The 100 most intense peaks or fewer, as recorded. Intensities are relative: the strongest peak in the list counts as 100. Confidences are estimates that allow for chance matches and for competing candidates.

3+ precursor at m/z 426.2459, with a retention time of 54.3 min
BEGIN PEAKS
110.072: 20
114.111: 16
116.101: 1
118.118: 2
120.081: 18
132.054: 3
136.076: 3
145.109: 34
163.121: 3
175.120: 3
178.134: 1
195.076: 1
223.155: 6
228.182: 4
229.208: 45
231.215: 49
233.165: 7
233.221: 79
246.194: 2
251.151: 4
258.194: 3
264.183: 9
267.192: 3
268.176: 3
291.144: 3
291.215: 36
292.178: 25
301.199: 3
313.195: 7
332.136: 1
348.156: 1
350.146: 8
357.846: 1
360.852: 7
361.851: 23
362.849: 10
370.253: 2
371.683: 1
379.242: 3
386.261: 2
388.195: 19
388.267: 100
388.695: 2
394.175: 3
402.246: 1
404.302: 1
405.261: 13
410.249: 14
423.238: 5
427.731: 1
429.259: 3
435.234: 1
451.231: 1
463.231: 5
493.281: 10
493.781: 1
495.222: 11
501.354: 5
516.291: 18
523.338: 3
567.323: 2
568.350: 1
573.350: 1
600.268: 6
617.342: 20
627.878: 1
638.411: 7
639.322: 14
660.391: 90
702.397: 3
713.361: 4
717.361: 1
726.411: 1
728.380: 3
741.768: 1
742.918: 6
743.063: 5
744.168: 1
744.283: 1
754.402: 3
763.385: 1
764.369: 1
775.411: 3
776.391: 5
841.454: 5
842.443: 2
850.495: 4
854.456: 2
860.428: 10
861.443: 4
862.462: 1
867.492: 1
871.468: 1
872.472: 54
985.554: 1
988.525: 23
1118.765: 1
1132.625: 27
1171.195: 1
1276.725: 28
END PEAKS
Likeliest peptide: no peptide assigned
Precursor neutral mass: 1275.716 Da

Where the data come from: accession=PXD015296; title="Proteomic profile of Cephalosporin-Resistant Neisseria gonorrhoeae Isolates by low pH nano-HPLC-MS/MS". The sample was sourced from Neisseria gonorrhoeae. The sample: material: cells; medium: GC agar; time: 20 h growth; extract: whole-cell lysate, tryptic peptides; itraq channels: reference strain ATCC 49226 (114) and three cephalosporin-resistant clinical isolates (115, 116, 117). Digested with trypsin. Instrument | Q Exactive.